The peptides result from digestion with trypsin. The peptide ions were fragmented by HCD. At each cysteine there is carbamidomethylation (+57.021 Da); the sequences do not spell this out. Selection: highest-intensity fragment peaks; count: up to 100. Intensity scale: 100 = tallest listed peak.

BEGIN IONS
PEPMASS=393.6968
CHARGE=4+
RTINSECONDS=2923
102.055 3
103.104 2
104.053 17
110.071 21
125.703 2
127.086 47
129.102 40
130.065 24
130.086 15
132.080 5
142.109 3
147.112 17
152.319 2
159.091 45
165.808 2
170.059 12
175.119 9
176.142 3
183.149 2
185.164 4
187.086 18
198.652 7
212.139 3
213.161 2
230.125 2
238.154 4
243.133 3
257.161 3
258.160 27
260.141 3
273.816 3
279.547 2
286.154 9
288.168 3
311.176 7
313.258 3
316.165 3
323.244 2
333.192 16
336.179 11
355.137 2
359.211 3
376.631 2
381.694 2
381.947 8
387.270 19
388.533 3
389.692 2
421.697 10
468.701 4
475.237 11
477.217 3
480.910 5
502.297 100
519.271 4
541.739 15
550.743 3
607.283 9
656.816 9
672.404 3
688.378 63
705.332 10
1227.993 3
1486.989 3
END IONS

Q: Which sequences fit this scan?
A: MKVLEEHGEWWK
Conf.: 99%
Also possible: none

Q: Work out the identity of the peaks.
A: 102.055 immonium E, 104.053 immonium M, 110.071 immonium H, 129.102 y1-H2O, 130.086 y1-NH3, 147.112 y1, 159.091 immonium W, 260.141 b2, 316.165 y2-NH3, 333.192 y2, 359.211 b3, 421.697 y6++, 477.217 y7-H2O++, 480.910 y11+++, 519.271 y3, 541.739 y8-H2O++, 550.743 y8++, 607.283 y9++, 656.816 y10++, 705.332 y5

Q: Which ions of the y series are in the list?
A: y1, y2, y3, y5, y6, y8, y9, y10 and y11.

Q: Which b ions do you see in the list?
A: b2 and b3.